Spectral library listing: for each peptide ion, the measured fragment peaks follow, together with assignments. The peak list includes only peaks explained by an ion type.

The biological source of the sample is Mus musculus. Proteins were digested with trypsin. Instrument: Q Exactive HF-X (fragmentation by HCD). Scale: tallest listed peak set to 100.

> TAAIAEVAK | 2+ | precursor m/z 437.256
72.081 100 immonium V
74.061 31 a1
84.045 26 immonium E-H2O
84.081 30 immonium K-NH3
86.097 71 immonium L/I
129.102 46 y1-H2O
145.097 100 a2
173.092 67 b2
218.150 13 y2
244.128 15 b3
300.155 12 int AEV
314.169 6 int IAE
317.218 9 y3
385.208 8 int AIAE
517.298 23 y5
630.377 10 y6
701.419 25 y7
772.463 3 y8
Certainty: firm

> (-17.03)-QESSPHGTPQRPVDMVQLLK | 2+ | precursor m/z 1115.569
207.123 3 int PH-CO
228.136 2 int VQ
235.121 2 int PH
242.149 3 int QL
242.186 3 y2-H2O
260.197 12 y2
355.235 2 int QLL
359.173 3 int MVQ
373.280 17 y3
397.138 2 b4-H2O
415.147 1 b4
472.257 3 int MVQL
483.331 5 y4-H2O
484.315 6 y4-NH3
501.339 16 y4
600.406 5 y5
621.261 8 a6
649.257 26 b6
706.276 13 b7
731.448 29 y6
750.347 14 b14²⁺
807.325 40 b8
815.867 14 b15²⁺
865.400 24 b16²⁺
929.431 100 b17²⁺
985.973 76 b18²⁺
1042.514 31 b19²⁺
1051.528 13 y19-NH3²⁺
1107.061 43 precursor-NH3²⁺
1384.653 6 b13
1406.783 3 y12-NH3
1423.811 21 y12
1499.688 29 b14
1524.855 4 y13
1581.880 10 y14
1630.717 4 b15
1701.800 4 a16
1729.795 14 b16
1857.868 9 b17
1970.946 4 b18
2084.035 1 b19
Certainty: firm